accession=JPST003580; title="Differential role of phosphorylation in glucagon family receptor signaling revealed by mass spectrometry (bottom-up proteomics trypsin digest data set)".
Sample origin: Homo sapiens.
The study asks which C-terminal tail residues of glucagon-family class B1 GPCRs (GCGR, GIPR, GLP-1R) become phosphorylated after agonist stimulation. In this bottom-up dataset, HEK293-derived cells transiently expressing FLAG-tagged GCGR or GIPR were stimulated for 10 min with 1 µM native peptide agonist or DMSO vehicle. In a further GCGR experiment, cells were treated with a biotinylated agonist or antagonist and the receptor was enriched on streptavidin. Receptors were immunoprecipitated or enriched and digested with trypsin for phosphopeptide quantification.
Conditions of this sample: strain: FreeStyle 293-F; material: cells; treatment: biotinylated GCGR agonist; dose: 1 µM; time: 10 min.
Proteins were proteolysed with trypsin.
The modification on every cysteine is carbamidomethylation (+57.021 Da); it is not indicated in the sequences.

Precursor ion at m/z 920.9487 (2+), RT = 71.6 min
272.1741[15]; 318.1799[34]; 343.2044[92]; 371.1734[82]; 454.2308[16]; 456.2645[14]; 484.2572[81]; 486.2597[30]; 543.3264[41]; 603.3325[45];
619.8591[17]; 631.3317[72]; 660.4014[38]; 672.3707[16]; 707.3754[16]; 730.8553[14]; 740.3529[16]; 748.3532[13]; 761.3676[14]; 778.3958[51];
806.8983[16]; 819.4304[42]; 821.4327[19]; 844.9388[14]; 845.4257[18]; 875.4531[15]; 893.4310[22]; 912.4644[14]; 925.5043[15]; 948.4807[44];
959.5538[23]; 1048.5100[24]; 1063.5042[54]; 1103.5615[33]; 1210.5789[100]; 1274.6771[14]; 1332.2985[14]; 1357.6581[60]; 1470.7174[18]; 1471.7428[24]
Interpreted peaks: 272.1741 y2, 343.2044 y3, 543.3264 y5, 672.3707 y6, 819.4304 y7, 948.4807 y8, 1063.5042 y9, 1210.5789 y10, 1357.6581 y11, 1470.7174 y12, 371.1734 b3, 484.2572 b4, 631.3317 b5, 778.3958 b6, 893.4310 b7, 456.2645 a4, 603.3325 a5
Peptide candidates:
* PCILFFDEFESIAPR (near certain)
Modifications: only the fixed ones | Calculated monoisotopic mass: 1839.8866 Da | Error: -2.0 ppm | Matched intensity: 65% | Cleavages seen: 10 of 14 | From protein: Peroxisomal ATPase PEX1 (PEX1, O43933) | Residues: 934-948 | Precursor neutral mass: 1839.883 Da | Order taken from the database: P1-I3, S11-I12, P14-R15